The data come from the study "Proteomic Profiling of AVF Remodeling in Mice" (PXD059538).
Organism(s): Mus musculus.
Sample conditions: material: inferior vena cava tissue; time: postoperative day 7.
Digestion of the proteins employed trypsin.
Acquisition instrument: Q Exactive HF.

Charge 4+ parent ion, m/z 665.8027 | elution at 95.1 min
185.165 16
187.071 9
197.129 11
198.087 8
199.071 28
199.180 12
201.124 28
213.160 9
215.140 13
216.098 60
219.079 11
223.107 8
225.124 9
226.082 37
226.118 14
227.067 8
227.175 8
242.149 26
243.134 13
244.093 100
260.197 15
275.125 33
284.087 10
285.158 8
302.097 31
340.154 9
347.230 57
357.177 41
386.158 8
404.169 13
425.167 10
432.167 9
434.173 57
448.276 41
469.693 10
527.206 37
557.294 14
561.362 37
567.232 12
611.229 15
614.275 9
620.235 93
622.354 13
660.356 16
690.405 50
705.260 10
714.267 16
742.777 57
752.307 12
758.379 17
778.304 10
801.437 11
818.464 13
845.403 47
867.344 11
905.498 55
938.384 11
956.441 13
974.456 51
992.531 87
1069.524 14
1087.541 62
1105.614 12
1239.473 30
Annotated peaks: 260.197 [y2+ +LK], 347.230 [y3+ +S], 448.276 [y4+ +T], 561.362 [y5+ +L], 690.405 [y6+ +E], 818.464 [y7+ +Q], 905.498 [y8+ +S], 992.531 [y9+ +S], 1105.614 [y10+ +L], 275.125 [b2+ +HH], 404.169 [b3+ +E], 567.232 [b4+ +Y], 752.307 [b6+ +GQ], 867.344 [b7+ +D], 434.173 [b7++], 938.384 [b8+ +A], 469.693 [b8++], 527.206 [b9++ +D], 1239.473 [b11+ +AD], 620.235 [b11++], 714.267 [b13++ +MG], 742.777 [b14++ +G], 778.304 [b15++ +A], 801.437 [y7-NH3+], 386.158 [b3-H2O+], 425.167 [b7-H2O++], 611.229 [b11-H2O++], 705.260 [b13-H2O++], 187.071 [int. DA], 197.129 [int. LT-H2O], 198.087 [int. SQ-H2O], 201.124 [int. LS], 215.140 [int. LT], 216.098 [int. SQ], 225.124 [int. EL-H2O], 242.149 [int. GAL], 243.134 [int. EL], 244.093 [int. QD], 302.097 [int. DAD]
Leading candidate: HHEYGQDADADMGGALSSQELTSLK
Match confidence: very strong, 99%
Modified residues: none
Calculated monoisotopic mass: 2659.1820 Da
Matched intensity: 70%
Bond coverage: 19 of 24
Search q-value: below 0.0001
Protein match: Seminal vesicle secretory protein 3A (Svs3a, F2Z472)
Position in protein: 69-93
Measured neutral mass: 2659.182 Da
Order taken from the database: G5-Q6, A10-D11, M12-G13, L24-K25